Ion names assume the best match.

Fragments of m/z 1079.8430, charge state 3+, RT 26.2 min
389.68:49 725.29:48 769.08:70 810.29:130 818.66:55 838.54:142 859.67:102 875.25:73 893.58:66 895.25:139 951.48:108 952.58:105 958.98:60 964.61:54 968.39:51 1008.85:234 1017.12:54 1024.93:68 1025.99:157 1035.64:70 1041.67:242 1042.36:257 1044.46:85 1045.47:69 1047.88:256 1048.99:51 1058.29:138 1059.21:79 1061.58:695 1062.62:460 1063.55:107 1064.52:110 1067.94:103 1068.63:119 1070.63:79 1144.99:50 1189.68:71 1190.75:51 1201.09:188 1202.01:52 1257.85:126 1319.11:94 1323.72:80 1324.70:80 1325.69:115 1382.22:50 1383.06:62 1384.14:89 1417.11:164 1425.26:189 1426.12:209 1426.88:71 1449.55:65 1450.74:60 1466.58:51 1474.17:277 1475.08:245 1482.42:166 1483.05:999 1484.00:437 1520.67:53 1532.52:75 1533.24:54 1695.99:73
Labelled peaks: no assignments
Proposed peptide: none found
Precursor neutral mass: 3236.507 Da

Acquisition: Species: Homo sapiens. Sample conditions: strain: HEK293T; material: Flag-immunopurified G6PD from cells; genotype: G6PD site-specific acetyl-lysine K89; extract: in-gel trypsin digest of G6PD band. Peptides were produced with trypsin as the protease. MS instrument: LTQ Orbitrap | fragmentation: CID. Fragment m/z values are accurate only to about 0.5.